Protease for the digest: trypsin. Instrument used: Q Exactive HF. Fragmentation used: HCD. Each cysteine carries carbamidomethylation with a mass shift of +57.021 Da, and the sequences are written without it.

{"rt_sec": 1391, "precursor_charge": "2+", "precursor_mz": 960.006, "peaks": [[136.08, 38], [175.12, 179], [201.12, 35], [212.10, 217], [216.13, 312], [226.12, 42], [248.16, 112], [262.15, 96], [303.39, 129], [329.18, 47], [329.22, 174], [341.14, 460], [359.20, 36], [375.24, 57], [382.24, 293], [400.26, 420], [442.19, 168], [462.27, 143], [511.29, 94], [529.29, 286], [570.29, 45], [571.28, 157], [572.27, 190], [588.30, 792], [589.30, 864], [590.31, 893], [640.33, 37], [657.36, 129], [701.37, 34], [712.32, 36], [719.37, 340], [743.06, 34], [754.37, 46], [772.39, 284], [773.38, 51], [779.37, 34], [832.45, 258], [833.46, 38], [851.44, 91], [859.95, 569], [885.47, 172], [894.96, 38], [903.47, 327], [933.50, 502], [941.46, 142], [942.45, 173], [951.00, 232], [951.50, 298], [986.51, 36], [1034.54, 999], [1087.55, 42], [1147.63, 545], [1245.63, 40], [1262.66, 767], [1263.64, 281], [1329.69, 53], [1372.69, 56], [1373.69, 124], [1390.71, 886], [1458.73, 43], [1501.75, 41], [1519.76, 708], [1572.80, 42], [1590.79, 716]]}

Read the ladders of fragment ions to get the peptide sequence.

The precursor appears at m/z 960.006 with charge 2+; its neutral mass is 1917.997 Da.

The y-ion series, read from the C-terminus, with a start of 19.018 (water plus a proton):
y1 175.12: +156.10 = R
y2 262.15: +87.03 = S
y3 375.24: +113.09 = L/I
y4 462.27: +87.03 = S
y6 719.37: +257.10 = tentatively A + W, or C(+57.02) + P, or E + Q, order unknown
y7 832.45: +113.08 = L/I
y8 933.50: +101.05 = T
y9 1034.54: +101.04 = T
y10 1147.63: +113.09 = L/I
y11 1262.66: +115.03 = D
y12 1390.71: +128.05 = Q
y13 1519.76: +129.05 = E
y14 1590.79: +71.03 = A
From the end of the y ladder to the whole peptide (MH+): 328.21 = a stretch of undetermined residues

For the b series, read from the N-terminus and start from a proton (1.007):
b2 201.12: +200.11 = tentatively L/I + S, or T + V, order unknown
b3 329.22: +128.10 = K
b4 400.26: +71.04 = A
b5 529.29: +129.03 = E
b6 657.36: +128.07 = Q
b7 772.39: +115.03 = D
b8 885.47: +113.08 = L/I
b9 986.51: +101.04 = T
b10 1087.55: +101.04 = T
b12 1329.69: +242.14 = tentatively E + L/I, or K + N, order unknown

From b 1329.69, y 719.37 and the neutral mass: 129.05 = E
From b 1329.69, y 462.27 and the neutral mass: 128.05 = Q

Putting the steps together: [200.11 Da]KAEQDLTTLEQSLSR. This is not a full sequence. Mass does not tell L from I, so L stands for either.

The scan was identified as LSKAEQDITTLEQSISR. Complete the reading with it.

200.11: LS, 200.116 by calculation
Peptide mass: 1918.001 Da (calculated).

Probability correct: 0.99
What each peak is: y(1) +R = 175.12 | y(2) +S = 262.15 | y(3) +I = 375.24 | y(4) +S = 462.27 | y(6) +EQ = 719.37 | y(7) +L = 832.45 | y(8) +T = 933.50 | y(9) +T = 1034.54 | y(10) +I = 1147.63 | y(11) +D = 1262.66 | y(12) +Q = 1390.71 | y(13) +E = 1519.76 | y(14) +A = 1590.79 | y(15)++ +K = 859.95 | y(16)++ +S = 903.47 | b(2) +LS = 201.12 | b(3) +K = 329.22 | b(4) +A = 400.26 | b(5) +E = 529.29 | b(6) +Q = 657.36 | b(7) +D = 772.39 | b(8) +I = 885.47 | b(9) +T = 986.51 | b(10) +T = 1087.55 | b(12) +LE = 1329.69 | y(11)-NH3 = 1245.63 | y(12)-H2O = 1372.69 | y(12)-NH3 = 1373.69 | y(13)-H2O = 1501.75 | y(14)-H2O = 1572.80 | y(15)-NH3++ = 851.44 | b(4)-H2O = 382.24 | b(5)-H2O = 511.29 | b(6)-NH3 = 640.33 | b(7)-H2O = 754.37 | precursor-H2O++ = 951.00 | precursor-NH3++ = 951.50 | int SK = 216.13 | int KAE = 329.18